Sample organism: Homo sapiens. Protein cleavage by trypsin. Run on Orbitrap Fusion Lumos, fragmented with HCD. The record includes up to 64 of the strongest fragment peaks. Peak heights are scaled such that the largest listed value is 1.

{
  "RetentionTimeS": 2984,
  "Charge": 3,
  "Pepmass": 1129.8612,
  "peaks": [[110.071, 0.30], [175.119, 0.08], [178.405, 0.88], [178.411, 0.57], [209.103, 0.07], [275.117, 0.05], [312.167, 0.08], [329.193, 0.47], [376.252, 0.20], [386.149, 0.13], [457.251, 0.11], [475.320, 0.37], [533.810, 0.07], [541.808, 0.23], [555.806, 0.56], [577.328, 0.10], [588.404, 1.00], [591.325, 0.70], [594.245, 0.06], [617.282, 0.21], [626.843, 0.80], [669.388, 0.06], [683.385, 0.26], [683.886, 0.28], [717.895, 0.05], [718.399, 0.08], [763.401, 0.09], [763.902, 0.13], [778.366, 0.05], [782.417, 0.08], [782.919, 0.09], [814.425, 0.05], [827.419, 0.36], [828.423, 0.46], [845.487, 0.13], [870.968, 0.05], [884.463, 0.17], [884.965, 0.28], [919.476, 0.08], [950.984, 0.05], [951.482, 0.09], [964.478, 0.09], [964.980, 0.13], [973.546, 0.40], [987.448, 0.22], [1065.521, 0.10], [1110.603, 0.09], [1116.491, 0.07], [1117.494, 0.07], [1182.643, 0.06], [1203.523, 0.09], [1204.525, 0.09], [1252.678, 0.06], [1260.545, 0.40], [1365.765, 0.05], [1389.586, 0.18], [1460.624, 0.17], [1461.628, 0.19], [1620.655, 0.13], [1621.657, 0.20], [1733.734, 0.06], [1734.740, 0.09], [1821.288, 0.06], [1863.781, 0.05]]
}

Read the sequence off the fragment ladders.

The precursor ion at m/z 1129.8612 carries charge 3+, so its neutral mass is 3386.562 Da.

y ladder (C-terminus first), start = water + proton (19.018):
y1 175.119: +156.101 = R
y3 329.193: +154.074 = a gap that fits G + P (order open)
y4 457.251: +128.058 = Q
y5 617.282: +160.031 = C(+57.02)
y7 827.419: +210.137 = a gap that fits L/I + P (order open)
y8 987.448: +160.029 = C(+57.02)
y9 1116.491: +129.043 = E
y10 1203.523: +87.032 = S
y11 1260.545: +57.022 = G
y12 1389.586: +129.041 = E
y13 1460.624: +71.038 = A
y14 1620.655: +160.031 = C(+57.02)
y15 1733.734: +113.079 = L/I
Intact peptide (MH+) less the final y ion: 1653.84 = an open gap

b-ion ladder, read starting at the N-terminus, from a single proton (1.007):
b1 376.252: +375.245 = A with the terminal +304.21
b2 475.320: +99.068 = V
b3 588.404: +113.084 = L/I
b5 845.487: +257.083 = a gap that fits C(+57.02) + P, or E + Q (order open)
b6 973.546: +128.059 = Q
b7 1110.603: +137.057 = H
b9 1252.678: +142.075 = maybe A + A
b10 1365.765: +113.087 = L/I

Given the precursor mass, the b ion at 1365.765 and the y ion at 1733.734 break bonds that are 289.08 apart: a gap that fits C(+57.02) + E (order open)

That gives (tmtpro)-AVL<257.083>QH<142.075>L<289.08>LC(cam)AEGSEC(cam)<210.137>C(cam)Q<154.074>R; these steps do not settle the rest. I and L are not distinguished.

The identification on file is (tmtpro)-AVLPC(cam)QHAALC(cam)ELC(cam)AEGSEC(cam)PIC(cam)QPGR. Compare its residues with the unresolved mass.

- PC(cam): calculated 257.083, observed 257.083
- AA: calculated 142.074, observed 142.075
- C(cam)E: calculated 289.073, observed 289.08
- PI: calculated 210.137, observed 210.137
- PG: calculated 154.074, observed 154.074
Total: 3386.562 Da calculated, 3386.562 Da from the precursor.

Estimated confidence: 99%
Peaks accounted for:
110.07,imm H
175.12,y1
209.10,int(HA)
312.17,y3-NH3
329.19,y3
376.25,b1
386.15,int(PC(cam)Q)
457.25,y4
475.32,b2
555.81,b7^2
588.40,b3
591.33,b8^2
594.25,int(PC(cam)QHA)
617.28,y5
626.84,b9^2
683.39,b10^2
683.89,b10^2 13C
763.40,b11^2
763.90,b11^2 13C
827.42,y7
845.49,b5
884.46,b13^2
884.97,b13^2 13C
964.48,b14^2
964.98,b14^2 13C
973.55,b6
987.45,y8
1110.60,b7
1116.49,y9
1117.49,y9 13C
1203.52,y10
1204.53,y10 13C
1252.68,b9
1260.55,y11
1365.77,b10
1389.59,y12
1460.62,y13
1461.63,y13 13C
1620.66,y14
1621.66,y14 13C
1733.73,y15
1734.74,y15 13C